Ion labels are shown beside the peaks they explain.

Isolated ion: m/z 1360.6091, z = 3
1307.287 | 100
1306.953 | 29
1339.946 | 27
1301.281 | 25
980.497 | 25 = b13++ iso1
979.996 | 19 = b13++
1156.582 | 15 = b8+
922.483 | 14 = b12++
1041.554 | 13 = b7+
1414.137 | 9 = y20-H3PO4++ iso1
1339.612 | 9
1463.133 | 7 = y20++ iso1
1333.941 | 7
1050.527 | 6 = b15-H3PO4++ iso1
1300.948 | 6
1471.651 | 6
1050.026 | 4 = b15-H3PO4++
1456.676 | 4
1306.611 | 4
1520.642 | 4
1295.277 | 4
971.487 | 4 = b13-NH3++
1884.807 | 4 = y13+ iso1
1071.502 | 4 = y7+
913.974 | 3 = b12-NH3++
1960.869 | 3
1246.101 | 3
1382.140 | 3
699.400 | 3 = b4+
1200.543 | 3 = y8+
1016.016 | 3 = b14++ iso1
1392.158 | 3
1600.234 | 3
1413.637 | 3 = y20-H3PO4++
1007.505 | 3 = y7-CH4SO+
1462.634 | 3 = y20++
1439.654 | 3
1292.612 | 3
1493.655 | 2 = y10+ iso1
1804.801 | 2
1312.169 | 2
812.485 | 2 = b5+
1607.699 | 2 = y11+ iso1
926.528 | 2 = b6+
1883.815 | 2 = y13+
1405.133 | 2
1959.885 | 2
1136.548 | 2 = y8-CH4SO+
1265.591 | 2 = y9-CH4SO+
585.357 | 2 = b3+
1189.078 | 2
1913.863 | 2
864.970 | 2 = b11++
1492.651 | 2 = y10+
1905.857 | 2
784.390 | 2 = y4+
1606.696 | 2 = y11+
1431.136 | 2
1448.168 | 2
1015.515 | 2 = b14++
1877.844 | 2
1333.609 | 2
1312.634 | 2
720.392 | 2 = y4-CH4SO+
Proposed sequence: (tmt)-QNINLNDDNTK(tmt)DDAS(ph)NYNYEESAEC(cam)TM(ox)K(tmt)
How sure: secure
Could also be: none found
Modifications: a TMT 6/10/11-plex tag on the N-terminus, a TMT 6/10/11-plex tag on K11, phosphorylation on S15, carbamidomethylation on C25, oxidation on M27 and a TMT 6/10/11-plex tag on K28
Chemical formula: C156[13C]12H263N41[15N]3O67PS2
Theoretical neutral mass: 4078.8018 Da
Matched intensity: 39%
Species: Plasmodium falciparum
Order not fixed by the main ion series: Q1-I3, N9-K11, N16-Y17, Y19-E20, S22-E24, C25-K28

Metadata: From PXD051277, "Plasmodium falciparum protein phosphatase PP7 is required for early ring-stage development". The sample comes from Plasmodium falciparum 3D7. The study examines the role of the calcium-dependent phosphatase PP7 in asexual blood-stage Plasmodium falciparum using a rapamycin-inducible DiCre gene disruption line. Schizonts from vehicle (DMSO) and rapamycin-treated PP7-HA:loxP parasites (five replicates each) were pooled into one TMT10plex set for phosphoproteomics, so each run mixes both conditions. Experimental condition: strain: 3D7 DiCre PP7-HA:loxP; material: schizonts (saponin-lysed parasite pellet); medium: RPMI 1640 with Albumax II in human erythrocytes; extract: SMOAC phosphopeptide enrichment, basic reversed-phase fractionation; tmt channels: vehicle (DMSO) vs rapamycin-induced PP7 disruption, 5 each; fraction: fraction 4. Protease: trypsin. Acquisition details: instrument Orbitrap Eclipse, fragmentation CID.